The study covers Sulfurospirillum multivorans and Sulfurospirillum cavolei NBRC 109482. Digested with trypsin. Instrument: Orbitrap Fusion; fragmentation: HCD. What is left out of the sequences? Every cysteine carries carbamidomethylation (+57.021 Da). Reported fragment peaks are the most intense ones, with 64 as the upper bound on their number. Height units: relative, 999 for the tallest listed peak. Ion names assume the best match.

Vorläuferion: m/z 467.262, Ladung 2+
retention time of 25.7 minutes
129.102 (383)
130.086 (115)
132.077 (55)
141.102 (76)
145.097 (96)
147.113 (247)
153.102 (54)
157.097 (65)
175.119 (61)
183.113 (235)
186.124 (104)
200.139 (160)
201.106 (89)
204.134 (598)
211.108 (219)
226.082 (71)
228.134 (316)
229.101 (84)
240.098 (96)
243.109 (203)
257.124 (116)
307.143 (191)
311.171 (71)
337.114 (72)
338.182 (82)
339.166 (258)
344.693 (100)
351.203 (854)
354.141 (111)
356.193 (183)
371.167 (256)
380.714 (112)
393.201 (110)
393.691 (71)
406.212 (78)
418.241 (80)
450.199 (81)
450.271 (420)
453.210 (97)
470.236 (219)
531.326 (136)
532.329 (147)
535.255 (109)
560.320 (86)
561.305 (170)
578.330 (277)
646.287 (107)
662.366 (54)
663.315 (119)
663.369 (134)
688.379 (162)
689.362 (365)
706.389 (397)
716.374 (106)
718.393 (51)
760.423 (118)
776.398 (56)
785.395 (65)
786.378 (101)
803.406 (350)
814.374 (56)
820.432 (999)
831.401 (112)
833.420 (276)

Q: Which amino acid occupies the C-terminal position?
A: Lysine, K.

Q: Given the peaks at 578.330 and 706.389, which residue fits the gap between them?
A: For a gap of 128.059, the match is glutamine (Q), with residue mass 128.059.

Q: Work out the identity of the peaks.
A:
y1 147.113
y2 204.134
y3 351.203
y4 450.271
y5 578.330
y6 706.389
y7 820.432
b2 228.134
b3 356.193
y1-H2O 129.102
y1-NH3 130.086
y2-H2O 186.124
y5-NH3 561.305
y6-NH3 689.362
y7-NH3 803.406
b2-NH3 211.108
b3-H2O 338.182
b3-NH3 339.166
a2 200.139
int NQ 243.109
int QQ 257.124
int NQQ 371.167
int NQQV 470.236

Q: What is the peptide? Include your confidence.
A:
1) INQQVFGK: 0.99
Looks chimeric with: VGLQEVCK/2 at m/z 466.75, with b2 157.097, y2 307.143, y3 406.212, y4 535.255, y5 663.315, y6 776.398, b7 786.378, y7 833.420